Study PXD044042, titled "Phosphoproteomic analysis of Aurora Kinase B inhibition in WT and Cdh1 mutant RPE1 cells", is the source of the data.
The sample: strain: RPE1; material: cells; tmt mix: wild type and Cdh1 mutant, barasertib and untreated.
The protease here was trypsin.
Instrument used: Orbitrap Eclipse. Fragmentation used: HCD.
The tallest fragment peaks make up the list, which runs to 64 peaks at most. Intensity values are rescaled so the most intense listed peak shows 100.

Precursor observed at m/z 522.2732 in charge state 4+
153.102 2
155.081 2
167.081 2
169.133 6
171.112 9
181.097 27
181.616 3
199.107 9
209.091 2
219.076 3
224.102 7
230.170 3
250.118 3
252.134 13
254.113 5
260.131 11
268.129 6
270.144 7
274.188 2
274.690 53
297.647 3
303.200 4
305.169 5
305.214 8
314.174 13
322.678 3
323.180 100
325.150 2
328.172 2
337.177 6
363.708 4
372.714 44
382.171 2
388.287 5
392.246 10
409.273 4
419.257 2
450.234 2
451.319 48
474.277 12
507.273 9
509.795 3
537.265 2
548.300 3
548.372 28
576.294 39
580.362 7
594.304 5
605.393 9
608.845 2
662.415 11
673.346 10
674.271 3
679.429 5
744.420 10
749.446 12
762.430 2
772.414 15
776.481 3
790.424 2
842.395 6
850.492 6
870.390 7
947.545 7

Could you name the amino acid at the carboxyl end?
K, lysine.

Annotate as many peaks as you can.
155.08 int(GP); 171.11 int(PT-CO); 181.10 int(PT-H2O); 199.11 int(PT); 252.13 int(PTA-H2O); 270.14 int(PTA); 274.69 y2++; 303.20 y3++; 305.21 tag ion; 392.25 b1+; 451.32 y1+; 474.28 y7++; 507.27 b2+; 509.80 y8++; 548.37 y2+; 576.29 b3-H3PO4+; 605.39 y3+; 608.85 y10++; 662.42 y4+; 673.35 b4-H3PO4+; 674.27 b3+; 749.45 y5+; 772.41 b5-H3PO4+; 842.40 a5+; 850.49 y6+; 870.39 b5+; 947.55 y7+

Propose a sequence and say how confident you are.
[TMTpro]-SDS[Phospho]PVPTAPTSGGPK[TMTpro]
Chance of being right: 0.99

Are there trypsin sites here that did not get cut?
It has none.

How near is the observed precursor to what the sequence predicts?
The computed m/z is 522.2733; the error is therefore -0.2 ppm.

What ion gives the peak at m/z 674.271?
What appears at m/z 674.271 is b3+, namely the first 3 residues (SDS), charge 1+.

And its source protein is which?
N(6)-adenosine-methyltransferase catalytic subunit METTL3 (METTL3, Q86U44), residues 48 to 62.